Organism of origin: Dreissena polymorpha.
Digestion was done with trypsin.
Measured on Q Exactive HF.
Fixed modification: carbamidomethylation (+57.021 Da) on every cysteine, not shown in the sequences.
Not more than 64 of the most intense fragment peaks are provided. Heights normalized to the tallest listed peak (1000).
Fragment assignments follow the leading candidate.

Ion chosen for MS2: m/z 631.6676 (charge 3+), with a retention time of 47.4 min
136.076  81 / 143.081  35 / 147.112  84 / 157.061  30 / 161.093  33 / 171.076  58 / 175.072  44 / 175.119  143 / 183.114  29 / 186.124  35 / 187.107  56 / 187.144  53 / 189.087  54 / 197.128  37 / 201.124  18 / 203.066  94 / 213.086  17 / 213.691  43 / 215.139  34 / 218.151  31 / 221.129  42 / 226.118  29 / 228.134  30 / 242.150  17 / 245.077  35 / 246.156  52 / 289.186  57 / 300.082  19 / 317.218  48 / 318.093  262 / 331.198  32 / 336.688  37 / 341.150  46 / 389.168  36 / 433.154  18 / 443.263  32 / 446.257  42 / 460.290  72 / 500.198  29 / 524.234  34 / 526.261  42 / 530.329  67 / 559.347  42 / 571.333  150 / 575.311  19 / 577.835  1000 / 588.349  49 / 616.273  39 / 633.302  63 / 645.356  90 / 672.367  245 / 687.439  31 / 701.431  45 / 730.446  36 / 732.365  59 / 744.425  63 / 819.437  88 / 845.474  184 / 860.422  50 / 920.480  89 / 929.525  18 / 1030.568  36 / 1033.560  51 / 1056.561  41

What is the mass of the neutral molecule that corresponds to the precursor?
The neutral mass is 1891.981 Da, from (m/z − 1.00728) × 3.

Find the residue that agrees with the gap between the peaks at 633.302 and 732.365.
Here the gap is 99.063, a match for valine (V) with its residue mass of 99.068.

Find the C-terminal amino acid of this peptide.
Lysine, written K.

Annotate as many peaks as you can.
147.11: y1
460.29: y4
575.31: y5
672.37: y6
336.69: y6²⁺
819.44: y7
920.48: y8
1033.56: y9
633.30: b5
732.37: b6
860.42: b7
443.26: y4-NH3
226.12: b2-H2O
616.27: b5-NH3
1056.56: b9-H2O
526.26: int PDQGK

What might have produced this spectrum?
DKFNQVQITFPDQGKK
Confidence: very high, 99%
Probably co-isolated: SDDVTVDAGLAAK (2+), giving b2 203.07, y2 218.15, y3 289.19, b3 318.09, y6 530.33, y7 645.36, y8 744.43, y9 845.47